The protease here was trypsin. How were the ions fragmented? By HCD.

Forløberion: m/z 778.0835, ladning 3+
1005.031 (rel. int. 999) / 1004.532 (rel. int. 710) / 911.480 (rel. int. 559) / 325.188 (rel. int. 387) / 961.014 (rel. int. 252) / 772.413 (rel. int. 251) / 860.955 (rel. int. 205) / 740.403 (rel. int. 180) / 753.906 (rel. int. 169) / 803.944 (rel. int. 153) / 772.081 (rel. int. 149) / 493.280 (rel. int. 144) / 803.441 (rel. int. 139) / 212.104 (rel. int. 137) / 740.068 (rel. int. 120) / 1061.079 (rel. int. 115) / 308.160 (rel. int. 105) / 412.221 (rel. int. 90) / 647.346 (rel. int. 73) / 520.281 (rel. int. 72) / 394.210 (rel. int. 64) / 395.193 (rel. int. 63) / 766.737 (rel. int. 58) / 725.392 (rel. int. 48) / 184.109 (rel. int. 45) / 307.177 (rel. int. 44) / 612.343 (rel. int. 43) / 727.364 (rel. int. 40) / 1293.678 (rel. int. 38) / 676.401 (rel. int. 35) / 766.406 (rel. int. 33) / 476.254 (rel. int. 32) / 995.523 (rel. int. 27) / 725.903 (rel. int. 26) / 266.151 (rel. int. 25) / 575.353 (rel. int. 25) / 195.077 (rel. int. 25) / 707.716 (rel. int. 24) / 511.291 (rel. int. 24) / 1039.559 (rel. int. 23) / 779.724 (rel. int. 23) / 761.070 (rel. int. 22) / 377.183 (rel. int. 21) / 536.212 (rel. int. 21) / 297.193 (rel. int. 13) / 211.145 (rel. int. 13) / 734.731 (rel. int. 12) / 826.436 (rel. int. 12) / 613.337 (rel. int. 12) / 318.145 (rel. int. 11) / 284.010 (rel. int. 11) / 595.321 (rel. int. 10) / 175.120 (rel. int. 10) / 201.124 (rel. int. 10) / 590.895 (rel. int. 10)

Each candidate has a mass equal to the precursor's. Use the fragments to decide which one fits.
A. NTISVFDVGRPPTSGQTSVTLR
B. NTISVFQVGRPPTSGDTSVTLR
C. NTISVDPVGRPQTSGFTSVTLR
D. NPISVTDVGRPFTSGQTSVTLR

D: NPISVTDVGRPFTSGQTSVTLR. b and y ions that find a matching peak: 3 for A, 3 for B, 12 for C and 22 for D.

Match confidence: secure, 99%
Fragment ions: 175.120 -> y1, 184.109 -> a2, 195.077 -> b2-NH3, 201.124 -> internal IS, 211.145 -> internal PI, 212.104 -> b2, 297.193 -> a3, 307.177 -> b3-H2O, 308.160 -> b3-NH3, 325.188 -> b3, 394.210 -> b4-H2O, 395.193 -> b4-NH3, 412.221 -> b4, 493.280 -> b5-H2O, 511.291 -> b5, 520.281 -> b10(2+), 575.353 -> y5, 612.343 -> b6, 647.346 -> y12(2+), 676.401 -> y6, 707.716 -> y20(3+), 725.392 -> y13(2+), 727.364 -> b7, 740.068 -> y21(3+), 740.403 -> y21(3+) isotope, 753.906 -> y14(2+), 772.081 -> p-H2O(3+), 772.413 -> p-NH3(3+), 803.441 -> y15(2+), 803.944 -> y15(2+) isotope, 826.436 -> b8, 860.955 -> y16(2+), 911.480 -> y17(2+), 961.014 -> y18(2+), 995.523 -> y19-H2O(2+), 1004.532 -> y19(2+), 1005.031 -> y19(2+) isotope, 1039.559 -> b10, 1061.079 -> y20(2+), 1293.678 -> y12